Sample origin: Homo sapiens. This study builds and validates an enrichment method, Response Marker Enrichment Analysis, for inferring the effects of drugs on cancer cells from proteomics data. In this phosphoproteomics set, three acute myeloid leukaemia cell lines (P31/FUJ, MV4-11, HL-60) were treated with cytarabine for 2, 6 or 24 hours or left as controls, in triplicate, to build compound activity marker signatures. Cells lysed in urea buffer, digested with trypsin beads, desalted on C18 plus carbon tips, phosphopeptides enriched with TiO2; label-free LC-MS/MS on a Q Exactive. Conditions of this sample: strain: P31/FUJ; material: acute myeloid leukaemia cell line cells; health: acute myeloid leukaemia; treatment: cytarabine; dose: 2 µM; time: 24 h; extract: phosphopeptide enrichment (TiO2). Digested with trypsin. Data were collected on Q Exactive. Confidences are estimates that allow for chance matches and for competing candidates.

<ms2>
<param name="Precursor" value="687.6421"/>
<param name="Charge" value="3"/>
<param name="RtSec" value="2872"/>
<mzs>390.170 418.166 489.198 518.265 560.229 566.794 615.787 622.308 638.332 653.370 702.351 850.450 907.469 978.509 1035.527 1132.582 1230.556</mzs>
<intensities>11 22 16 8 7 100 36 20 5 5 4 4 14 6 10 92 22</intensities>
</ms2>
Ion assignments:
653.370  y(5)
1230.556  y(11)
615.787  y(11) 2+
418.166  b(3)
489.198  b(4)
560.229  b(5)
850.450  y(7)-H3PO4
907.469  y(8)-H3PO4
978.509  y(9)-H3PO4
1035.527  y(10)-H3PO4
518.265  y(10)-H3PO4 2+
1132.582  y(11)-H3PO4
566.794  y(11)-H3PO4 2+
702.351  y(14)-H3PO4 2+
390.170  a(3)
Call: (ac)-M(ox)DLAAAAEPGAGS(ph)QHLEVR
Match probability: 99%
PTMs: acetylation on the N-terminus, oxidation on M1 and phosphorylation on S13
Mass error: +0.5 ppm
Backbone bonds with an ion: 5 of 18
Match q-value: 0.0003